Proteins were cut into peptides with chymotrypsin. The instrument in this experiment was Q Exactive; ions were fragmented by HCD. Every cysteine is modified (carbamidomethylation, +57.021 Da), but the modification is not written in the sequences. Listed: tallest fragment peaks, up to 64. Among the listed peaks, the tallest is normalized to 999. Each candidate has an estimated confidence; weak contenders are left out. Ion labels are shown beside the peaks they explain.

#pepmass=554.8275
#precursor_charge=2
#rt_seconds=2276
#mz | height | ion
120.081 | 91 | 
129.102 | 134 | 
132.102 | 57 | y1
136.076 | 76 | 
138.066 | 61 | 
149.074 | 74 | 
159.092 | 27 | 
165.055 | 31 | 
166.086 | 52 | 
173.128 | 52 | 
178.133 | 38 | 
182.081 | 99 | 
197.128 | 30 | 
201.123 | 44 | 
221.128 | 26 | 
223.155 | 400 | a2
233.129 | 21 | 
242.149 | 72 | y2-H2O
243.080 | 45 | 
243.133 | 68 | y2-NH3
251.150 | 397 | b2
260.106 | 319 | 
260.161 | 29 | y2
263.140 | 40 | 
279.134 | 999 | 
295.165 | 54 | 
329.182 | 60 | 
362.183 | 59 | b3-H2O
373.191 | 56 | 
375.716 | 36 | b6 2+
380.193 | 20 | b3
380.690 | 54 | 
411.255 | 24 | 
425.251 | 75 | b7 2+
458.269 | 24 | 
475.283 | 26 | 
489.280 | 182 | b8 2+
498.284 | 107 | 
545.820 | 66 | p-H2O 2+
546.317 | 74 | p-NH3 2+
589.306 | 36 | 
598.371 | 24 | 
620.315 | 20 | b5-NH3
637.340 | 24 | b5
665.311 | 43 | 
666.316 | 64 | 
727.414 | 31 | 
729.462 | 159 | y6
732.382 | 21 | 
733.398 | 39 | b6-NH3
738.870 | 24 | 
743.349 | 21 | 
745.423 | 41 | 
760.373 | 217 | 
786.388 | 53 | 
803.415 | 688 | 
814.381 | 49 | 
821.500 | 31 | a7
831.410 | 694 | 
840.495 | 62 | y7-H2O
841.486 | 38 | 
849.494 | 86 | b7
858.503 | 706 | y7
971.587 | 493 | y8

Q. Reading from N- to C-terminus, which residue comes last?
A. Leucine or isoleucine (L/I)

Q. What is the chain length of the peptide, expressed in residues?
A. A total of 9 residues.

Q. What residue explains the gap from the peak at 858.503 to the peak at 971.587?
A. Subtraction gives 113.084, which matches the residue mass of leucine or isoleucine (L/I) (113.084).

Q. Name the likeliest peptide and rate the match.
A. {"HLETRLVQL": "99%"}

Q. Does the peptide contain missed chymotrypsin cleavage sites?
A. 2, after L2 and L6.